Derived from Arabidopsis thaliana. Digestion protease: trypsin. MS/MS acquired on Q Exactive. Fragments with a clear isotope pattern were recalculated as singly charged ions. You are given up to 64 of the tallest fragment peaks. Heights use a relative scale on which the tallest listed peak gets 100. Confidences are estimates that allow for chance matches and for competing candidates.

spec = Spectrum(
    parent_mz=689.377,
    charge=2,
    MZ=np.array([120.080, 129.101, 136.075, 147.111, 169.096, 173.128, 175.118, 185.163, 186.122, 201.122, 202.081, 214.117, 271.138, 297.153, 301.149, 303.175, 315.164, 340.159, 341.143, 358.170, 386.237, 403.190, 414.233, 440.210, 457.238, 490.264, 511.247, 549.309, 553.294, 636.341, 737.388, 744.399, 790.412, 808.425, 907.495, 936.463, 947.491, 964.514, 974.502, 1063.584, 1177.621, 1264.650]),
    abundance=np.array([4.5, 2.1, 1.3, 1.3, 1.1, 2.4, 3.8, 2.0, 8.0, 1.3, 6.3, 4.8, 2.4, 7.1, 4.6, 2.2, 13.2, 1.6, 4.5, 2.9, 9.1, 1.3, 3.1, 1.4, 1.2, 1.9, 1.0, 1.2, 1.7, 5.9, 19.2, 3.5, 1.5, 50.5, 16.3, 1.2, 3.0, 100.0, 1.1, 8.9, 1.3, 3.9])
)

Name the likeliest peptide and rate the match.
ISNVGVATSLNFR - high, 99%

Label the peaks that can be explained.
mz,ion
120.080,F immonium
173.128,a2
175.118,y1
186.122,internal NV-28
201.122,b2
202.081,internal SN
214.117,internal NV
271.138,internal NVG
297.153,b3-18
301.149,internal SNV
315.164,b3
358.170,internal SNVG
386.237,a4
414.233,b4
549.309,y4
553.294,b6-17
636.341,y5
737.388,y6
790.412,y7-18
808.425,y7
907.495,y8
947.491,y9-17
964.514,y9
1063.584,y10
1177.621,y11
1264.650,y12

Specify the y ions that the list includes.
y1, y4, y5, y6, y7, y8, y9, y10, y11 and y12.

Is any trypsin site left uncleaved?
Count: 0.

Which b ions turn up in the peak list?
b2, b3 and b4.

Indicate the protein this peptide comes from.
At4g22010 (SKS4, O65449), residues 214 to 226 (shared; other genes: 1).